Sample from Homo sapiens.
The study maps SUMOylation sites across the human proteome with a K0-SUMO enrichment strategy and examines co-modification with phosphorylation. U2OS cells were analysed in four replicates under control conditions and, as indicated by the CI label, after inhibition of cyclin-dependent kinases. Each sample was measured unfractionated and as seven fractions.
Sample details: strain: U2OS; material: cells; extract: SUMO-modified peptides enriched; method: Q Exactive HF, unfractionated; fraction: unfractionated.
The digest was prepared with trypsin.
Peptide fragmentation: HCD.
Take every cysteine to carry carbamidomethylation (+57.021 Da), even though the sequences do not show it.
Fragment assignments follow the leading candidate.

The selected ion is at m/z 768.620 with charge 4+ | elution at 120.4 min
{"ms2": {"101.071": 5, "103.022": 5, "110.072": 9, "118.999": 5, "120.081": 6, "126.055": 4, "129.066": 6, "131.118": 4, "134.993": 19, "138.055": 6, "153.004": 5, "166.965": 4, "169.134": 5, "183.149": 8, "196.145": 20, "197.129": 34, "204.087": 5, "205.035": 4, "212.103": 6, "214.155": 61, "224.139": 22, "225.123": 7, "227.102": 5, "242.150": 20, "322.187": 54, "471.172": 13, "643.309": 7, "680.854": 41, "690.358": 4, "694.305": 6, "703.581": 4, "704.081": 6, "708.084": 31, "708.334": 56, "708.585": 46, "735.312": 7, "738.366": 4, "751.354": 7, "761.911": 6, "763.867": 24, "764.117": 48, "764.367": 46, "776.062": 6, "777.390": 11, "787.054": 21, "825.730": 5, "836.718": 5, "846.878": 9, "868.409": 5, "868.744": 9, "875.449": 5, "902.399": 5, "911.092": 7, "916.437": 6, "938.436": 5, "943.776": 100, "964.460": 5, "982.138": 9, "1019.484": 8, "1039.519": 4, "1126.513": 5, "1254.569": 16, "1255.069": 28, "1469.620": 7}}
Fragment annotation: 101.071 a1, 120.081 imm. F, 214.155 a2, 224.139 b2-H2O, 225.123 b2-NH3, 227.102 int(PE), 242.150 b2, 322.187 y2, 471.172 int(PEED), 643.309 y15+++, 680.854 y10++, 694.305 b6-H2O, 708.084 y22++++, 708.334 y22++++ isotope, 708.585 y22++++ 2nd isotope, 738.366 y11++, 763.867 prec-H2O++++, 764.117 prec-NH3++++, 764.367 prec-NH3++++ isotope, 787.054 y18+++, 846.878 b14-H2O++, 868.409 y20+++, 868.744 y20+++ isotope, 943.776 y22+++, 964.460 y15++, 1019.484 y16-H2O++, 1126.513 b9-NH3
Peptide candidates:
1. QLPEEDFRQPPEEDLRWLPEEDFR as its M+1 isotope: 0.90
Modifications: none
Molecular formula: C137H200N36O45
Calculated monoisotopic mass: 3069.4468 Da
Share of listed intensity explained: 69%
From protein: RNA-binding protein 12B (RBM12B, Q8IXT5)
Species: Homo sapiens
Residues the ladder does not order: Q1-L2, P3-E4, E5-D6, F7-Q9, P10-E13, L15-D22, F23-R24